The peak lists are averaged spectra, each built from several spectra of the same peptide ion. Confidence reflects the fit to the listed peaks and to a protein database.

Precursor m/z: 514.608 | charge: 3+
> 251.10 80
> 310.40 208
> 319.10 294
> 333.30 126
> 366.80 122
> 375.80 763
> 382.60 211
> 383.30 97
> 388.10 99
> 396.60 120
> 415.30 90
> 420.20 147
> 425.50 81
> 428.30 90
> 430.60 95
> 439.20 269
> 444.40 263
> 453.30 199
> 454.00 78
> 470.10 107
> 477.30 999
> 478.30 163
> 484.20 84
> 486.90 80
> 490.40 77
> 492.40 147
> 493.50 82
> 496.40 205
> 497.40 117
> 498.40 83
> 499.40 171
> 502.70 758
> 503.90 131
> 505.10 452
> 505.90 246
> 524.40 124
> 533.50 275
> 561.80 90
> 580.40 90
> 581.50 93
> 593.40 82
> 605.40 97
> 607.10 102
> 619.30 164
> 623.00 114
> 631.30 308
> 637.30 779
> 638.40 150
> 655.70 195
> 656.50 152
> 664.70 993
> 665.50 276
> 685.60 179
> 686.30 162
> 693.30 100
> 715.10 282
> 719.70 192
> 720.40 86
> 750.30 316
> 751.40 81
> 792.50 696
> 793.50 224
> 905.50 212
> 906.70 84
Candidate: LTDLHLVIC(+57.02)GSSAR
Estimated confidence: near certain
Matched intensity: 51%; Bonds covered: 10 of 13; Protein: Ribosome biogenesis protein ytm1 (ytm1, Q9URY0); Location: 319-332; Organism: Schizosaccharomyces pombe
Peak identities:
- 477.30: y5
- 664.70: y12(2+)
- 637.30: y6
- 375.80: y7(2+)
- 792.50: b7
- 750.30: y7
- 715.10: y13(2+)
- 533.50: b9(2+)
- 793.50: b7 iso1
- 905.50: b8
- 453.30: b8(2+)
- 619.30: y6-H2O
- 478.30: y5 iso1
- 638.40: y6 iso1
- 420.20: y4
- 333.30: y3
- 607.10: y11(2+)
- 605.40: b11(2+)
- 561.80: b10(2+)
- 580.40: b5
- 415.30: a4
- 751.40: y7 iso1
- 425.50: y8(2+)

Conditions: The sample derives from Schizosaccharomyces pombe. Fragmented by CID. Fragment m/z values are accurate only to about 0.5.